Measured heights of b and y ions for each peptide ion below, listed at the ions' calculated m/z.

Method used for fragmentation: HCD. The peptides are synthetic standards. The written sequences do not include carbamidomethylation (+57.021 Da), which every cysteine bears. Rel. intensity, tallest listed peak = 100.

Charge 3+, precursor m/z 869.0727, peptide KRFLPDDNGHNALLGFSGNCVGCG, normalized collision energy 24
236.070 ... 62 <y2> | 293.091 ... 62 <y3> | 392.160 ... 19 <y4> | 552.190 ... 12 <y5> | 590.797 ... 12 <b10 2+> | 647.818 ... 6 <b11 2+> | 683.337 ... 31 <b12 2+> | 739.879 ... 75 <b13 2+> |
796.421 ... 94 <b14 2+> | 810.287 ... 12 <y8> | 824.931 ... 31 <b15 2+> | 872.462 ... 6 <b7> | 898.466 ... 56 <b16 2+> | 941.982 ... 31 <b17 2+> | 970.492 ... 19 <b18 2+> | 1014.377 ... 19 <y10> |
1027.514 ... 38 <b19 2+> | 1107.529 ... 44 <b20 2+> | 1127.461 ... 6 <y11> | 1157.063 ... 100 <b21 2+> | 1185.574 ... 62 <b22 2+>

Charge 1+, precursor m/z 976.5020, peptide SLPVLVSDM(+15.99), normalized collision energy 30
166.053 ... 35 <y1> | 281.080 ... 41 <y2> | 298.176 ... 37 <b3> | 368.112 ... 82 <y3> | 397.245 ... 100 <b4> | 467.181 ... 49 <y4> | 510.329 ... 73 <b5> | 580.265 ... 35 <y5> |
609.397 ... 22 <b6> | 776.386 ... 66 <y7>

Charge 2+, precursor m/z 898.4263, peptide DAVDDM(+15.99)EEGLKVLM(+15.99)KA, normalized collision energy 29
187.071 ... 97 <b2> | 218.150 ... 100 <y2> | 286.140 ... 57 <b3> | 365.185 ... 80 <y3> | 401.167 ... 23 <b4> | 478.269 ... 81 <y4> | 516.194 ... 24 <b5> | 577.338 ... 47 <y5> |
640.833 ... 37 <y11 2+> | 659.795 ... 5 <b12 2+> | 663.229 ... 15 <b6> | 698.347 ... 51 <y12 2+> | 705.433 ... 61 <y6> | 755.860 ... 86 <y13 2+> | 792.272 ... 16 <b7> | 805.394 ... 58 <y14 2+> |
818.517 ... 9 <y7> | 840.913 ... 33 <y15 2+> | 853.902 ... 8 <b15 2+> | 875.538 ... 71 <y8> | 921.314 ... 14 <b8> | 978.336 ... 16 <b9> | 1004.581 ... 34 <y9> | 1091.420 ... 16 <b10> |
1133.623 ... 27 <y10> | 1280.659 ... 14 <y11> | 1318.583 ... 25 <b12> | 1395.686 ... 6 <y12> | 1431.667 ... 12 <b13> | 1510.713 ... 9 <y13>

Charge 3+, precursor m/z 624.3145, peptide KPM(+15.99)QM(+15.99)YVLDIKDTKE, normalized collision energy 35
148.060 ... 100 <y1> | 226.155 ... 18 <b2> | 251.128 ... 11 <b4 2+> | 276.155 ... 32 <y2> | 310.666 ... 11 <y5 2+> | 324.646 ... 77 <b5 2+> | 367.208 ... 48 <y6 2+> | 377.203 ... 55 <y3> |
406.177 ... 25 <b6 2+> | 424.722 ... 11 <y7 2+> | 455.712 ... 9 <b7 2+> | 481.264 ... 14 <y8 2+> | 492.230 ... 48 <y4> | 501.249 ... 41 <b4> | 620.325 ... 64 <y5> | 648.284 ... 98 <b5> |
733.409 ... 39 <y6> | 747.870 ... 14 <b12 2+> | 811.348 ... 75 <b6> | 848.436 ... 59 <y7> | 862.442 ... 5 <b14 2+> | 871.921 ... 5 <y14 2+> | 910.416 ... 30 <b7> | 961.520 ... 57 <y8> |
1023.500 ... 5 <b8> | 1060.589 ... 7 <y9> | 1138.527 ... 16 <b9>